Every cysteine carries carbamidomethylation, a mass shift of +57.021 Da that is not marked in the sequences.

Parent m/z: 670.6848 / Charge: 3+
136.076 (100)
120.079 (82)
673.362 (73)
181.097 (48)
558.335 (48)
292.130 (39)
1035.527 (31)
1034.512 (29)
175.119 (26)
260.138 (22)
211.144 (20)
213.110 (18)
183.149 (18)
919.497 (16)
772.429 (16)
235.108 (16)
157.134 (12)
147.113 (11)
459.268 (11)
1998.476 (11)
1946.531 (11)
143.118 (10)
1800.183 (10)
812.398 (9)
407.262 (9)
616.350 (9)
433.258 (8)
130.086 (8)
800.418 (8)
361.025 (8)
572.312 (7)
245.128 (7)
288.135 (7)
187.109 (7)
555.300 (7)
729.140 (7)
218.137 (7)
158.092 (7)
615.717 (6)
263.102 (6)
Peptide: YQPLLM[Oxidation]TLDFVDVNGIR, 0.99
Formula: C91H144N22O27S
Precursor neutral mass: 2009.033 Da
Peaks accounted for:
ion	m/z
imm(F)	120.079
imm(Y)	136.076
y1-NH3	158.092
y1	175.119
int(PL-CO)	183.149
int(PL)	211.144
int(DF-CO)	235.108
int(DF)	263.102
b2	292.130
y4	459.268
y5	558.335
int(PLLM[Oxidation]T)	572.312
y6	673.362
y7	772.429
y8	919.497

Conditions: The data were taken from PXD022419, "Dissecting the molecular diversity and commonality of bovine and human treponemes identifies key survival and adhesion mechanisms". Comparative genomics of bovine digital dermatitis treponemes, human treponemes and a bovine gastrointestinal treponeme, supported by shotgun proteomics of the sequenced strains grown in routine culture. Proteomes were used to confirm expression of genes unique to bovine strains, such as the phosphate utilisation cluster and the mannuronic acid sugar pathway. Sample conditions: material: cell pellet. Protein digestion was performed with trypsin. What were the spectra measured on? Q Exactive.